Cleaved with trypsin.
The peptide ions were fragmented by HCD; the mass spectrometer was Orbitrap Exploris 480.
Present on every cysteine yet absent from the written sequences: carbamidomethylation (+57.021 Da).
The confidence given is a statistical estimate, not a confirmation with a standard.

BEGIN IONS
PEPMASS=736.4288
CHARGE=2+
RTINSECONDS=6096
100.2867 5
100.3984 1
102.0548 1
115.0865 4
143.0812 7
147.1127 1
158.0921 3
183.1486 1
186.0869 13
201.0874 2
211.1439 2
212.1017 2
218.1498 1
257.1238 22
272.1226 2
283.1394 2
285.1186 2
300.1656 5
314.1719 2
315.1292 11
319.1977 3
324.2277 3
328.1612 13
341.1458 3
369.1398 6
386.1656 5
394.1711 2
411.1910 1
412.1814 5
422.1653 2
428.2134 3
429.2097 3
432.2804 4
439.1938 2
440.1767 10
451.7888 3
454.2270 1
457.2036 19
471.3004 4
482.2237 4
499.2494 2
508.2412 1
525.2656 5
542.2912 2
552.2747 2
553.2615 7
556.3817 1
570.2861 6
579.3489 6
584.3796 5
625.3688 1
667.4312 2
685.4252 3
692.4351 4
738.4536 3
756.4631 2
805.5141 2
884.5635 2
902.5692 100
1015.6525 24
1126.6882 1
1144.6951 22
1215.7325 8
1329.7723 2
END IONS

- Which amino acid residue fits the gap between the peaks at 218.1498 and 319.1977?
  Taking the difference yields 101.0479, in agreement with threonine (T), residue mass 101.0477.

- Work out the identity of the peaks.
  147.1127 (y1 +K), 218.1498 (y2 +A), 319.1977 (y3 +T), 432.2804 (y4 +L), 579.3489 (y5 +F), 692.4351 (y6 +I), 805.5141 (y7 +I), 902.5692 (y8 +P), 451.7888 (y8(2+)), 1015.6525 (y9 +I), 1144.6951 (y10 +E), 1215.7325 (y11 +A), 1329.7723 (y12 +N), 143.0812 (b2 +AA), 257.1238 (b3 +N), 328.1612 (b4 +A), 457.2036 (b5 +E), 570.2861 (b6 +I), 884.5635 (y8-H2O), 1126.6882 (y10-H2O), 439.1938 (b5-H2O), 440.1767 (b5-NH3), 552.2747 (b6-H2O), 553.2615 (b6-NH3), 115.0865 (a2), 300.1656 (a4), 429.2097 (a5), 542.2912 (a6), 158.0921 (int(AN-CO)), 183.1486 (int(IP-CO)), 186.0869 (int(AN)), 201.0874 (int(AE)), 211.1439 (int(IP)), 314.1719 (int(AEI)), 315.1292 (int(NAE)), 324.2277 (int(IPI)), 386.1656 (int(ANAE)), 428.2134 (int(NAEI)), 584.3796 (int(PIIFL)), 685.4252 (int(PIIFLT)), 102.0548 (imm E)

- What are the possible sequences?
  1. AANAEIPIIFLTAK | high, 99%

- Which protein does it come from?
  Two-component system response regulator (BT_2165, Q8A5S3, Bacteroides thetaiotaomicron), residues 72 to 85; number of other genes with the same peptide: 6.

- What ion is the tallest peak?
  The peak at m/z 902.5692 is the ion y8, which here means the last 8 residues (PIIFLTAK), charge 1+.

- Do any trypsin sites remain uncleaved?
  Zero missed sites.

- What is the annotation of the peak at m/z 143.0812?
  The identity of the m/z 143.0812 peak is b2: the first 2 residues (AA), charge 1+.